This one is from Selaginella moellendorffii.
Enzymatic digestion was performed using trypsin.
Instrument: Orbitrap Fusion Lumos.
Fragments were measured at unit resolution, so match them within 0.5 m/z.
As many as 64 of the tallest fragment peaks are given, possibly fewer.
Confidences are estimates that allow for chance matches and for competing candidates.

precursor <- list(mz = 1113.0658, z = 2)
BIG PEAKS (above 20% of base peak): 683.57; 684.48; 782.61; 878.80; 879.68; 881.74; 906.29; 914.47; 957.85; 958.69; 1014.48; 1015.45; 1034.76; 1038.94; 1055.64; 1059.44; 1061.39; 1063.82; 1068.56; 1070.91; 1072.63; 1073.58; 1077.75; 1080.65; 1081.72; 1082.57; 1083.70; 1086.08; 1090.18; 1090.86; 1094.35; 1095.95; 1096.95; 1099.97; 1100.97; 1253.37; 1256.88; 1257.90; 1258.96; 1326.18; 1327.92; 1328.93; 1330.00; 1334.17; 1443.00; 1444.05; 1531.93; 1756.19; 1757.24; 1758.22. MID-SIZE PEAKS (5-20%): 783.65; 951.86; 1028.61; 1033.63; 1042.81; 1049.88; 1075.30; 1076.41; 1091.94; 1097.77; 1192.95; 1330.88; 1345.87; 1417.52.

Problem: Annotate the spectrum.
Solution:
y6 683.57
y7 +V 782.61
y8 +V 881.74
y9 +F 1028.61
y11 +PM 1256.88
y12 +A 1327.92
y13 +D 1443.00
y16 +PSE 1756.19
y16 2+ 878.80
y18 2+ +SA 957.85
y19 2+ +I 1014.48
y20 2+ +V 1063.82
b14 1444.05
y12 isotope 1328.93
y16 isotope 1757.24

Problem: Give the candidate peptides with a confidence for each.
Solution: VVISAPSEDAPMFVVGVNHEK - confident

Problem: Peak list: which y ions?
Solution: y6, y7, y8, y9, y11, y12, y13, y16, y18, y19 and y20.

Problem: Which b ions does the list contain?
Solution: b14.

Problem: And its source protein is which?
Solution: glyceraldehyde-3-phosphate dehydrogenase (phosphorylating) (SELMODRAFT_439282, D8R3A6), residues 244 to 264; the same sequence is also encoded elsewhere (other genes: 1).

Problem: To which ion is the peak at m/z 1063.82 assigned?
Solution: m/z 1063.82 is labelled y20 2+, which refers to the last 20 residues (VISAPSEDAPMFVVGVNHEK), charge 2+.